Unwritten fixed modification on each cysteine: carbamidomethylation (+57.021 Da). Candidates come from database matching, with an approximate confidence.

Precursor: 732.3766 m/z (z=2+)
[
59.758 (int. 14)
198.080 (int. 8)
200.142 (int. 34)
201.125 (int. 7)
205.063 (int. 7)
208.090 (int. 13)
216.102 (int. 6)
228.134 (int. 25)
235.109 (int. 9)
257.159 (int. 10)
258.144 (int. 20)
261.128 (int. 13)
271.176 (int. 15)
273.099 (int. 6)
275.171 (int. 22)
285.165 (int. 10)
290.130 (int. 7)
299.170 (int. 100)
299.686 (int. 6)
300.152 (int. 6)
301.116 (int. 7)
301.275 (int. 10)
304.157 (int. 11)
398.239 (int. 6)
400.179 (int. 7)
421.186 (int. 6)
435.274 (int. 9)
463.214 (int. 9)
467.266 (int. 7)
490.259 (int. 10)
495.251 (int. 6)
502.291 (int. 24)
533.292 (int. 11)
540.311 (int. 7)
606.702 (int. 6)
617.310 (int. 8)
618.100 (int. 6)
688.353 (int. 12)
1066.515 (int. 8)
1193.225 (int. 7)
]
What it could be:
#1 LGQVNTYADNLQK | 0.90
Precursor mass error: -2.0 ppm; Share of listed intensity explained: 50%; Cleavages seen: 5 of 12; Source protein: Apolipoprotein A-IV (APOA4, M3W955); Residues: 66-78
Peak annotations: 228.134 = int. QV | 235.109 = int. YA | 257.159 = y_2-H2O+ | 258.144 = y_2-NH3+ | 271.176 = a_3+ | 275.171 = y_2+ | 299.170 = b_3+ | 398.239 = b_4+ | 495.251 = b_5-NH3+ | 502.291 = y_4+ | 688.353 = y_6+ | 1066.515 = y_9+

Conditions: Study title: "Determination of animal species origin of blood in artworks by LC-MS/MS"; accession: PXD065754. Experimental condition: extract: tryptic peptide digest. The proteins underwent trypsin digestion. The mass spectrometer used for acquisition was timsTOF HT.